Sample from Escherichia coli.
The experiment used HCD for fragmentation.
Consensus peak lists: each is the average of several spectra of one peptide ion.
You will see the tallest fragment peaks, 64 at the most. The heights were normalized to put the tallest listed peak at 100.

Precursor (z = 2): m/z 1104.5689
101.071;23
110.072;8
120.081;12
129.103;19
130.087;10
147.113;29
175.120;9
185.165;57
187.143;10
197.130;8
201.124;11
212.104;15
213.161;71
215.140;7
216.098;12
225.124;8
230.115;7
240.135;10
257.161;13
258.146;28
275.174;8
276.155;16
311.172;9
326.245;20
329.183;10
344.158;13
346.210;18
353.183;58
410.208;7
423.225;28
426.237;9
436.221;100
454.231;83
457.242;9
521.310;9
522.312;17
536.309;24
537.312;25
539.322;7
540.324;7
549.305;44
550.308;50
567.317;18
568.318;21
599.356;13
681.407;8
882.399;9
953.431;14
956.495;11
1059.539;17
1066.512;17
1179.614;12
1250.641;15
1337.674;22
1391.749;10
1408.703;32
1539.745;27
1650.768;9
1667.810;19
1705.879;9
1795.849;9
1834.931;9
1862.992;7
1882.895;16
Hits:
* VILSQQMASAIIAAGQEEAQK with a sodium ion in place of a proton (+21.982 Da) (unlocalised), probability 99%
Ion assignments:
101.071;23 (immonium Q)
110.072;8 (n/a)
120.081;12 (n/a)
129.103;19 (y1-H2O)
130.087;10 (y1-NH3)
147.113;29 (y1)
175.120;9 (n/a)
185.165;57 (a2)
187.143;10 (n/a)
197.130;8 (n/a)
201.124;11 (n/a)
212.104;15 (int ASA-H2O)
213.161;71 (b2)
215.140;7 (n/a)
216.098;12 (n/a)
225.124;8 (n/a)
230.115;7 (int ASA)
240.135;10 (n/a)
257.161;13 (y2-H2O)
258.146;28 (y2-NH3)
275.174;8 (y2)
276.155;16 (n/a)
311.172;9 (n/a)
326.245;20 (b3)
329.183;10 (y3-NH3)
344.158;13 (int SQQ)
346.210;18 (y3)
353.183;58 (n/a)
410.208;7 (n/a)
423.225;28 (n/a)
426.237;9 (n/a)
436.221;100 (n/a)
454.231;83 (n/a)
457.242;9 (int LSQQ)
521.310;9 (n/a)
522.312;17 (n/a)
536.309;24 (n/a)
537.312;25 (n/a)
539.322;7 (n/a)
540.324;7 (n/a)
549.305;44 (n/a)
550.308;50 (n/a)
567.317;18 (n/a)
568.318;21 (n/a)
599.356;13 (n/a)
681.407;8 (n/a)
882.399;9 (y8)
953.431;14 (y9)
956.495;11 (n/a)
1059.539;17 (n/a)
1066.512;17 (y10)
1179.614;12 (y11)
1250.641;15 (y12)
1337.674;22 (y13)
1391.749;10 (n/a)
1408.703;32 (y14)
1539.745;27 (y15)
1650.768;9 (y16-NH3)
1667.810;19 (y16)
1705.879;9 (n/a)
1795.849;9 (y17)
1834.931;9 (n/a)
1862.992;7 (n/a)
1882.895;16 (y18)